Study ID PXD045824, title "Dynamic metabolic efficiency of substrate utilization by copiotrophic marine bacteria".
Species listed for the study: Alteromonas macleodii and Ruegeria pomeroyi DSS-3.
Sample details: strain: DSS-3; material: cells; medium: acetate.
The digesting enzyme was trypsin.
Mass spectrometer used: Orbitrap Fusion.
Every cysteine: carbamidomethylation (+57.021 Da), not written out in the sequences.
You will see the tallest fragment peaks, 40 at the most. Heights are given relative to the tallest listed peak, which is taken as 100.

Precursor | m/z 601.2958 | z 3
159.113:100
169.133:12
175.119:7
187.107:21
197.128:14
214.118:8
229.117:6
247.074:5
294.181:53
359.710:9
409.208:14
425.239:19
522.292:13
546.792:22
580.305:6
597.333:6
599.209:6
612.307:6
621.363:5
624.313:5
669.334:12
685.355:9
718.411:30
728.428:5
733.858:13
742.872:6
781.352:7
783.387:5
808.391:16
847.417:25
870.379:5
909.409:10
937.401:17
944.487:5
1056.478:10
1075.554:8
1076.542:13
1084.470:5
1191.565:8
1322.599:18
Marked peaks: y2 = 294.181 | y3 = 409.208 | y4 = 522.292 | y5 = 621.363 | y6 = 718.411 | y6++ = 359.710 | y14++ = 742.872 | y15++ = 808.391 | b2 = 187.107 | b6 = 599.209 | b10 = 937.401 | b11 = 1084.470 | a2 = 159.113 | a10 = 909.409 | a11 = 1056.478 | internal PV-CO = 169.133 | internal PV = 197.128 | internal ID = 229.117 | internal PVID = 425.239
Peptide matches:
1) SVMDSGPLAGFPVIDFK plus a sodium ion in place of a proton (+21.982 Da), site not determined	90%
Protein match: Elongation factor G (fusA, Q5LMR4) | Residues: 561-577 | Taxon: Ruegeria pomeroyi | Neutral mass: 1800.866 Da